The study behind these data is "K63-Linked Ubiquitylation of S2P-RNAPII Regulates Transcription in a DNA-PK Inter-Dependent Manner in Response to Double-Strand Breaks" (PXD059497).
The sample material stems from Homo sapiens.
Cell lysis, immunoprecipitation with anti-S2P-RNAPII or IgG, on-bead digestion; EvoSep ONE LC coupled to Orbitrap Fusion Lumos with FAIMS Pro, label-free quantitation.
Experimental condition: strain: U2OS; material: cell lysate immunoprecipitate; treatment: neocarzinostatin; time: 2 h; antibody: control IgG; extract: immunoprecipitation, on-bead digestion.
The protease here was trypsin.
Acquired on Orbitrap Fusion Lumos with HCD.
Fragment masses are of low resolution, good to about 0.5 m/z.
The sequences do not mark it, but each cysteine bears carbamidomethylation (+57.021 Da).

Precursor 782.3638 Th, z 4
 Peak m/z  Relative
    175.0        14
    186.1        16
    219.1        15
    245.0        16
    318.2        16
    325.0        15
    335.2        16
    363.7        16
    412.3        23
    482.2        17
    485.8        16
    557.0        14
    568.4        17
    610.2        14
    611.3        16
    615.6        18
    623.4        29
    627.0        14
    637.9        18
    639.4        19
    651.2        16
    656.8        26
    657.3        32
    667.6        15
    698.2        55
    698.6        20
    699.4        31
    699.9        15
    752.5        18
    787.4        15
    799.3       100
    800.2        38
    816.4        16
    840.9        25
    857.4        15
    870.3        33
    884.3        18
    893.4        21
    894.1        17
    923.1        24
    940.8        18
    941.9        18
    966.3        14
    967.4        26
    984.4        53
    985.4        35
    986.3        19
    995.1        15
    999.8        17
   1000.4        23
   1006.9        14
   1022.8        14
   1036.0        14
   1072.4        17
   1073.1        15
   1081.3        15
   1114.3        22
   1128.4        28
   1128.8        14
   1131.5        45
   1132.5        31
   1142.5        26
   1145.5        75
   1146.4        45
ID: QRGWEEDEDPERKGAIVFNATSEFCR
ID confidence: 99%
Other contenders: none close
Modifications: only the fixed ones
Formula: C133H200N40O46S
Calculated monoisotopic mass: 3125.4261 Da
Precursor mass error: -0.0 ppm
Backbone bonds with an ion: 13 of 25
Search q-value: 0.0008
Protein match: U4/U6.U5 tri-snRNP-associated protein 1 (SART1, O43290)
Protein positions: 536-561
Protein's organism: Homo sapiens
Order not fixed by the main ion series: R2-E5, E6-D9, P10-G14, A15-V17
Marked peaks: 175.0: y1+, 335.2: y2+, 482.2: y3+, 611.3: y4+, 657.3: b5+, 698.2: y5+, 799.3: y6+, 800.2: y6+ 13C, 857.4: b14++, 870.3: y7+, 884.3: b7-NH3+, 984.4: y8+, 985.4: y8+ 13C, 1000.4: y25+++, 1128.4: b9-NH3+, 1131.5: y9+, 1132.5: y9+ 13C, 1145.5: b9+, 1146.4: b9+ 13C